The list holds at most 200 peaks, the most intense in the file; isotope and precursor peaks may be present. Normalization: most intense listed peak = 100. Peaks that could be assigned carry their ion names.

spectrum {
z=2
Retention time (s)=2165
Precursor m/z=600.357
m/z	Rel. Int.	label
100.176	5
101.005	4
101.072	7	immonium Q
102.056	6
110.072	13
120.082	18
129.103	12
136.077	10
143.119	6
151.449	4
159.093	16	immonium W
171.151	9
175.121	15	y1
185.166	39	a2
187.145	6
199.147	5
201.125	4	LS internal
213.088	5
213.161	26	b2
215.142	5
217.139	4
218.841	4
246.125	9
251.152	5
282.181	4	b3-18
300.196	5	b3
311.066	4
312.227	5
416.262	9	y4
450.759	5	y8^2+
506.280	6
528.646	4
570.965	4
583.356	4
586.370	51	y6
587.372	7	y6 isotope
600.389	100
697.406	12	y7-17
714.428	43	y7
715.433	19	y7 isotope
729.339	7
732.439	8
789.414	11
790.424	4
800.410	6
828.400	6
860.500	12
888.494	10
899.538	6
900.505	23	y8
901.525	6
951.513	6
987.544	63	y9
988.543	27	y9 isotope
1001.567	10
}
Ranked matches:
1. VLSWQGLLAGR 90%
Elemental formula: C55H90N16O14
Theoretical neutral mass: 1198.6822 Da
Bonds covered: 6 of 10
Neutral mass: 1198.699 Da
Order not fixed by the main ion series: V1-L2, G6-L7, L8-G10

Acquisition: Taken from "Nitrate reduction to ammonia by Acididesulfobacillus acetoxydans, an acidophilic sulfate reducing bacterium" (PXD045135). The specimen is from Acididesulfobacillus acetoxydans. The sample: strain: DSM 29876; material: cells; medium: anoxic basal medium with glycerol and yeast extract; time: mid-exponential phase; treatment: nitrate as electron acceptor (20 mM nitrate). Digestion was done with trypsin. Acquisition: HCD on Orbitrap Exploris 480.